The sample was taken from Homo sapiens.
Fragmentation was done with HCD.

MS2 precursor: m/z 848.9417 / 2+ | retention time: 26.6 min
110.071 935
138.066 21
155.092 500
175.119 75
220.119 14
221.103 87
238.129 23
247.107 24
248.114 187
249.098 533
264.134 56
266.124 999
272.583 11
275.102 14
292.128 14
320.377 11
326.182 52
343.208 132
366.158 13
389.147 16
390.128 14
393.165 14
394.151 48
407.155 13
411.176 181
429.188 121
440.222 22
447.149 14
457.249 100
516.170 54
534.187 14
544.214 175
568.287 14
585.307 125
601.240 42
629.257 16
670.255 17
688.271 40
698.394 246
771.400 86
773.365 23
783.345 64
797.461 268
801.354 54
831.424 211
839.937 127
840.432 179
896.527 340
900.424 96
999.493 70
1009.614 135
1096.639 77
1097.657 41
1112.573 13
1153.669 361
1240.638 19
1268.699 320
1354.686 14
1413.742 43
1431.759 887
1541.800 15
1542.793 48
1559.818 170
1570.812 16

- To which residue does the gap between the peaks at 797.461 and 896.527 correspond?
  The step is 99.066; valine (V) has residue mass 99.068 and matches it.

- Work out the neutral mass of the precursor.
  Multiplying (m/z − 1.00728) by 2 gives a neutral mass of 1695.869 Da.

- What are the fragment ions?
  175.119 = y1 +R | 343.208 = y3 +PA | 457.249 = y4 +N | 585.307 = y5 +Q | 698.394 = y6 +I | 797.461 = y7 +V | 896.527 = y8 +V | 1009.614 = y9 +I | 1096.639 = y10 +S | 1153.669 = y11 +G | 1268.699 = y12 +D | 1431.759 = y13 +Y | 1559.818 = y14 +Q | 266.124 = b2 +HQ | 429.188 = b3 +Y | 544.214 = b4 +D | 601.240 = b5 +G | 688.271 = b6 +S | 801.354 = b7 +I | 900.424 = b8 +V | 999.493 = b9 +V | 1112.573 = b10 +I | 1240.638 = b11 +Q | 1354.686 = b12 +N | 326.182 = y3-NH3 | 440.222 = y4-NH3 | 568.287 = y5-NH3 | 1413.742 = y13-H2O | 1541.800 = y14-H2O | 1542.793 = y14-NH3 | 771.400 = y14-H2O^2 | 248.114 = b2-H2O | 249.098 = b2-NH3 | 411.176 = b3-H2O | 670.255 = b6-H2O | 783.345 = b7-H2O | 238.129 = a2 | 839.937 = prec-H2O^2 | 840.432 = prec-NH3^2 | 264.134 = QY-CO internal | 292.128 = QY internal | 407.155 = QYD internal | 110.071 = immonium H

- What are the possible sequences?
  HQYDGSIVVIQNPAR (0.99)

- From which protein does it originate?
  Cell adhesion molecule 4 (CADM4, Q8NFZ8), residues 47 to 61.

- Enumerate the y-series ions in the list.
  y1, y3, y4, y5, y6, y7, y8, y9, y10, y11, y12, y13 and y14.